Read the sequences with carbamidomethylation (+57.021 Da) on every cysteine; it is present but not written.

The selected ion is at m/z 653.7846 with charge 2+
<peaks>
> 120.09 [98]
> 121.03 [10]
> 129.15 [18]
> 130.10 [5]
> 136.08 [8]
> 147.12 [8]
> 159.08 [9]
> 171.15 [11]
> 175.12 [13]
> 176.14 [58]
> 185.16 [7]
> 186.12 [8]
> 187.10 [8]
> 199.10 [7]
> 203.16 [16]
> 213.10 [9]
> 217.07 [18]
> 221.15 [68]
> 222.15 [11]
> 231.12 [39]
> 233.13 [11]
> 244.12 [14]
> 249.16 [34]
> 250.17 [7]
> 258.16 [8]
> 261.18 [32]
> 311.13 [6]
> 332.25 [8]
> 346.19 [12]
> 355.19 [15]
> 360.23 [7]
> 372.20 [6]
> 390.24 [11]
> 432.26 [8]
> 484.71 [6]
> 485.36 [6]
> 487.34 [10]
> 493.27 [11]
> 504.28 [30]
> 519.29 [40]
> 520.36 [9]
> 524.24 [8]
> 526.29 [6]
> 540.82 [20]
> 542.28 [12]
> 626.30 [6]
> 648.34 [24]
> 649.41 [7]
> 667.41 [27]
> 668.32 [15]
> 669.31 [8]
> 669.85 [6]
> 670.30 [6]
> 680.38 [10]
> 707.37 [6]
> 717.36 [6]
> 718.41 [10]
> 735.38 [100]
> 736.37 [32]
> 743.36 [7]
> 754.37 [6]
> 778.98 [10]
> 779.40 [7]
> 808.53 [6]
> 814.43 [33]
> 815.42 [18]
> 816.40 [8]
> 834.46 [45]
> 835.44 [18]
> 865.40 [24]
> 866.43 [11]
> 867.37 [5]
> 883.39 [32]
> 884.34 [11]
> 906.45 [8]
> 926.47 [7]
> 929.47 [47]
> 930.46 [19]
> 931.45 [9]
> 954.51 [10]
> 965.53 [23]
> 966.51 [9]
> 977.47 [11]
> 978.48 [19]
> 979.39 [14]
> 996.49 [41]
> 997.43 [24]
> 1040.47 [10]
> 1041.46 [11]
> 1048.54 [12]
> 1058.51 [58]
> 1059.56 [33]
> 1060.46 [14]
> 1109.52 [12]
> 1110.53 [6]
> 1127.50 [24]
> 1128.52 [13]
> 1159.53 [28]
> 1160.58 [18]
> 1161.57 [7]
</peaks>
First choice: FTEDFYNENK
How sure: secure, 99%
Modifications: none
Formula: C59H79N13O21
Calculated mass: 1305.5513 Da
Error: +2.5 ppm
Share of listed intensity explained: 32%
Cleavages seen: 9 of 9
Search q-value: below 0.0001
Observed mass: 1305.555 Da
Residues the ladder does not order: none
Annotated peaks:
129.15: y(1)-H2O
136.08: immonium Y
147.12: y(1)
221.15: a(2)
231.12: b(2)-H2O
249.16: b(2)
261.18: y(2)
360.23: b(3)-H2O
372.20: y(3)-H2O
390.24: y(3)
493.27: b(4)
504.28: y(4)
667.41: y(5)
668.32: y(5) iso1
814.43: y(6)
815.42: y(6) iso1
929.47: y(7)
930.46: y(7) iso1
1040.47: y(8)-H2O
1041.46: y(8)-NH3
1058.51: y(8)
1059.56: y(8) iso1
1159.53: y(9)

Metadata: The sample analysed here came from Nitrosopumilus maritimus SCM1. The sample: strain: SCM1; material: whole cells; medium: trace metal clean medium with 1 mM ammonia. Cleavage enzyme: trypsin. Acquired on Orbitrap Fusion. Fragment masses are of low resolution, good to about 0.5 m/z.